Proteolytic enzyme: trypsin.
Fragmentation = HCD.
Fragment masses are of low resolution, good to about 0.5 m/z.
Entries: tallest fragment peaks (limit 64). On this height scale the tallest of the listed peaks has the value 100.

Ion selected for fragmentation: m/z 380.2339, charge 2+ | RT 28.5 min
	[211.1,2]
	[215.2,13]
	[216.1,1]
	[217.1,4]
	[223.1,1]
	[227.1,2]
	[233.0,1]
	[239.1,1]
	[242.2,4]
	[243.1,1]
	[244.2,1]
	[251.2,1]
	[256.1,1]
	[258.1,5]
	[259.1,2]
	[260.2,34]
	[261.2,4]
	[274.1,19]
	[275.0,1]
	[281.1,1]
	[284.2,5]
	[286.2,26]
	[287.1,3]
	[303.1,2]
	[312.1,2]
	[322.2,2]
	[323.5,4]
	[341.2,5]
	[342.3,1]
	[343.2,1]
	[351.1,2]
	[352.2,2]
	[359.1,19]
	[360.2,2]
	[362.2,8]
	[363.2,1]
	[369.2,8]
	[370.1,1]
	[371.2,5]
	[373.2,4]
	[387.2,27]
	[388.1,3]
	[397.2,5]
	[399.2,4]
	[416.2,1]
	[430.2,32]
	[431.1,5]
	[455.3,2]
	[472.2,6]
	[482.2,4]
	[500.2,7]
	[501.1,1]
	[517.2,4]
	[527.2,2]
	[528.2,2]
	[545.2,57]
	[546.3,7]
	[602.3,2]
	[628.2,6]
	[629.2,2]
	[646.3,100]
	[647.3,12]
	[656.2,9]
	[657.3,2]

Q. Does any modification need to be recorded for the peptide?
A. No.

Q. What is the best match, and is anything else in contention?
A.
* LTDGLIK (firm, 99%)

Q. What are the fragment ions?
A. 215.2 = b2, 242.2 = y2-H2O, 260.2 = y2, 312.1 = b3-H2O, 359.1 = a4, 369.2 = b4-H2O, 370.1 = b4-H2O 13C, 371.2 = precursor-H2O++, 373.2 = y3, 387.2 = b4, 388.1 = b4 13C, 430.2 = y4, 431.1 = y4 13C, 472.2 = a5, 482.2 = b5-H2O, 500.2 = b5, 501.1 = b5 13C, 545.2 = y5, 546.3 = y5 13C, 628.2 = y6-H2O, 629.2 = y6-H2O 13C, 646.3 = y6, 647.3 = y6 13C

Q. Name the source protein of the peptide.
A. Oligosaccharides import ATP-binding protein MsmX (msmX, P94360), residues 247 to 253.

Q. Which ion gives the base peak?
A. m/z 646.3 represents y6, namely the last 6 residues (TDGLIK), charge 1+.

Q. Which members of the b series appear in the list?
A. b2, b4 and b5.